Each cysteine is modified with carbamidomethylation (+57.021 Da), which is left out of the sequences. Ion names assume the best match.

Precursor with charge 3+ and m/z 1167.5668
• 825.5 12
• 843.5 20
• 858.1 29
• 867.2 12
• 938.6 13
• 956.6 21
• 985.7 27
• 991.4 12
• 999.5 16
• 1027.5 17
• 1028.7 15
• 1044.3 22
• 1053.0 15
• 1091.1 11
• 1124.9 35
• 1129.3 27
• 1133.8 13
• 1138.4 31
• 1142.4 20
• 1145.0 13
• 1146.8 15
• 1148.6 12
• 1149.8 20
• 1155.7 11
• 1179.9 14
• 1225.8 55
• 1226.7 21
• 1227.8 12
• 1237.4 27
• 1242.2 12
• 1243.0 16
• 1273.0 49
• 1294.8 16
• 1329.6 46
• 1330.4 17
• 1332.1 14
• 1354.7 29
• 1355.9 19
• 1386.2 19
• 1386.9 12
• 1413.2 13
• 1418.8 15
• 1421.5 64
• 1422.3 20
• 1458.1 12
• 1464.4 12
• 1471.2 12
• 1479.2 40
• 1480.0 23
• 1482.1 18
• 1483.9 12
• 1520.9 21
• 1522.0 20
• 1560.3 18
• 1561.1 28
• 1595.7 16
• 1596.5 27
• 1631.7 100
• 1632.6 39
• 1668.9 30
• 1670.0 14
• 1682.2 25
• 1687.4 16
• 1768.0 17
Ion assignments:
999.5	y8
1225.8	y10
1354.7	y11
1668.9	y14
1768.0	y15
1273.0	y22++
1329.6	y23++
1386.2	y24++
1421.5	y25++
1479.2	y26++
1561.1	y27++
1596.5	y28++
1631.7	y29++
843.5	b8
956.6	b9
1027.5	b10
1142.4	b11
1418.8	b13
1138.4	b21++
938.6	b9-H2O
825.5	b8-H2O or y21+++
1226.7	y10 isotope
1355.9	y11 isotope
1670.0	y14 isotope
Likeliest peptide: HTAAYDALIADYLTDVVGEKEPEQFTVTFEK
How sure: 99%
Mods: none
Molecular formula: C159H238N36O53
Error: -7.1 ppm
Explained intensity: 51%
Bonds covered: 16 of 30
From protein: Bifunctional purine biosynthesis protein (purH, A0A5P1XTW8)
Location: 142-172
Organism: Bacillus subtilis

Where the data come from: The sample was prepared from Bacillus subtilis subsp. subtilis str. 168. Digest: trypsin. Method used for fragmentation: CID. The fragment scans are low resolution (about ±0.5 m/z).